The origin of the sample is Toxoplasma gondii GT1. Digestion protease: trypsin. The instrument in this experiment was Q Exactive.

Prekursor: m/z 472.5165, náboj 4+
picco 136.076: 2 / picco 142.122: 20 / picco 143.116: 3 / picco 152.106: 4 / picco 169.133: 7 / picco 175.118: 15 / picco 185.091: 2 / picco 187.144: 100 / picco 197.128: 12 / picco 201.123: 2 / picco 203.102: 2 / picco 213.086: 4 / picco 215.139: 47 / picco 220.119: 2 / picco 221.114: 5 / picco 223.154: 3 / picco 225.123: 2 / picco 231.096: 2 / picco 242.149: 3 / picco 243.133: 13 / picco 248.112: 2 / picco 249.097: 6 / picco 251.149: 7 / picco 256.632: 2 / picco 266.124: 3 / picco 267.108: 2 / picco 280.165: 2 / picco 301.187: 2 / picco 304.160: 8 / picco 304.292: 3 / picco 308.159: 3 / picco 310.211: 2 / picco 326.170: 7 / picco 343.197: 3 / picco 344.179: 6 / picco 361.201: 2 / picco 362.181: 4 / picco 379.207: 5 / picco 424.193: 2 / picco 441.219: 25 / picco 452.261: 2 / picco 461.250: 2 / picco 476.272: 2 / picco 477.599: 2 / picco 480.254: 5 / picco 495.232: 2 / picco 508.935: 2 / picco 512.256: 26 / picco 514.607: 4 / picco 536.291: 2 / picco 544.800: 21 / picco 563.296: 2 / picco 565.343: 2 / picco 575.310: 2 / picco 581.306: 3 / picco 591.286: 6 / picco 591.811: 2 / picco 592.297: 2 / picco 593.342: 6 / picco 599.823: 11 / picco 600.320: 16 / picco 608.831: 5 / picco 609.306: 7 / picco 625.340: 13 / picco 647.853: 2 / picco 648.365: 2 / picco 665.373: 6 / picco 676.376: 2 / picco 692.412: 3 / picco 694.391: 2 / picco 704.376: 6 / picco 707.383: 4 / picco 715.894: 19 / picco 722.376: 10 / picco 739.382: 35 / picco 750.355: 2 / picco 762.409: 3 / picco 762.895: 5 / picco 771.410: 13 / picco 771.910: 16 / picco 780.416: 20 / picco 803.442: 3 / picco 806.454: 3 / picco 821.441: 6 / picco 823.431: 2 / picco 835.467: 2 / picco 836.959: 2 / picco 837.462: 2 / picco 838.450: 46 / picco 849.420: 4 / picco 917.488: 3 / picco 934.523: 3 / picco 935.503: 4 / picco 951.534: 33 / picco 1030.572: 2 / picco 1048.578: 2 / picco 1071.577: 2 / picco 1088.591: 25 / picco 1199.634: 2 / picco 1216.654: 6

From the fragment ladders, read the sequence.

With m/z 472.5165 and charge 4+, the precursor has a neutral mass of 1886.037 Da.

y ions, from the C-terminus, starting at water plus a proton (19.018):
y1 175.118: +156.100 = R
y2 304.160: +129.042 = E
y3 441.219: +137.059 = H
y4 512.256: +71.037 = A
y5 625.340: +113.084 = L/I
y6 739.382: +114.042 = N
y7 838.450: +99.068 = V
y8 951.534: +113.084 = L/I
y9 1088.591: +137.057 = H
y10 1216.654: +128.063 = Q
From the last y ion up to MH+: 670.39 = a gap (residues unknown)

Sequence with mass gaps: (670.39 Da)QHLVNLAHER. Mass does not tell L from I, so L stands for either.

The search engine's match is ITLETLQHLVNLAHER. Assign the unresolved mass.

ITLETL accounts for the 670.39 gap (calc. 670.390).
Calculated mass 1886.037 Da; observed 1886.037 Da.

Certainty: 0.99
Annotated peaks:
175.118: y1
304.160: y2
441.219: y3
221.114: y3²⁺
512.256: y4
256.632: y4²⁺
625.340: y5
739.382: y6
838.450: y7
951.534: y8
476.272: y8²⁺
1088.591: y9
544.800: y9²⁺
1216.654: y10
608.831: y10²⁺
665.373: y11²⁺
715.894: y12²⁺
477.599: y12³⁺
780.416: y13²⁺
836.959: y14²⁺
215.139: b2
424.193: y3-NH3
495.232: y4-NH3
1071.577: y9-NH3
536.291: y9-NH3²⁺
1199.634: y10-NH3
599.823: y10-H2O²⁺
600.320: y10-NH3²⁺
707.383: y12-NH3²⁺
771.410: y13-H2O²⁺
771.910: y13-NH3²⁺
197.128: b2-H2O
310.211: b3-H2O
187.144: a2
203.102: ET-CO internal
213.086: ET-H2O internal
223.154: HL-CO internal
225.123: LE-H2O internal
231.096: ET internal
242.149: LQ internal
243.133: LE internal
249.097: HE-H2O internal
251.149: HL internal
266.124: QH internal
267.108: HE internal
326.170: TLE-H2O internal
343.197: TLQ internal
344.179: TLE internal
379.207: LQH internal
480.254: TLQH internal
837.462: y14²⁺+i